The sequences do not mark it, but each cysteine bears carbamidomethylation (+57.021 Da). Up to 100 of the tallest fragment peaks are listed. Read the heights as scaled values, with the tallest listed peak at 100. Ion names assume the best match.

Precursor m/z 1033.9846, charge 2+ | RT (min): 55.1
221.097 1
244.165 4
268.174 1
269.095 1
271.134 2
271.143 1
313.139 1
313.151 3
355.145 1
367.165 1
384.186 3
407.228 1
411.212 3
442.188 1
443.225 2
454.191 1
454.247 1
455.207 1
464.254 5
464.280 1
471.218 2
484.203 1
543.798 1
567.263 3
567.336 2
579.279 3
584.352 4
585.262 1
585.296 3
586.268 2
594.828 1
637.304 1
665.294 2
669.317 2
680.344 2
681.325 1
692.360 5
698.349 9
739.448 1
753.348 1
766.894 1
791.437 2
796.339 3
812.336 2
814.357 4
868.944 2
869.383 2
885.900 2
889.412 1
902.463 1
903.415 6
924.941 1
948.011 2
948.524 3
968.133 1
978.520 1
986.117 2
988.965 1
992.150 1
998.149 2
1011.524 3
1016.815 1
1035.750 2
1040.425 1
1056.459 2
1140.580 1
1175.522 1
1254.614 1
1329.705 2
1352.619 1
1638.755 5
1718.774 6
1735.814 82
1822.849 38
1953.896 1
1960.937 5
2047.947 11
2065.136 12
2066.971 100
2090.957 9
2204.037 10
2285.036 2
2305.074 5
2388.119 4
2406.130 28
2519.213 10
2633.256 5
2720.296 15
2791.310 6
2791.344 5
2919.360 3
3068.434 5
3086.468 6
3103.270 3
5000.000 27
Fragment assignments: 244.165 -> y2, 355.145 -> int PPC, 407.228 -> y3, 411.212 -> b4-H2O, 464.254 -> y4, 579.279 -> y5, 692.360 -> y6, 791.437 -> y7, 796.339 -> b7-H2O, 814.357 -> b7, 903.415 -> y16-NH3 2+, 1011.524 -> y9, 1056.459 -> b9, 1638.755 -> y14, 1718.774 -> y15-NH3, 1735.814 -> y15, 1822.849 -> y16, 1953.896 -> y17, 2066.971 -> precursor
Match: LMSPPCQNQGYVLDGYPK [99%]
Elemental formula: C91H139N23O28S2 | Intensity explained: 50% | Cleavages seen: 12 of 17 | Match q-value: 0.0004

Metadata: The sample under study is from Adineta vaga. The sample: material: whole animal soluble protein extract. Enzyme used for proteolysis: trypsin. Mass spectrometer: timsTOF Pro.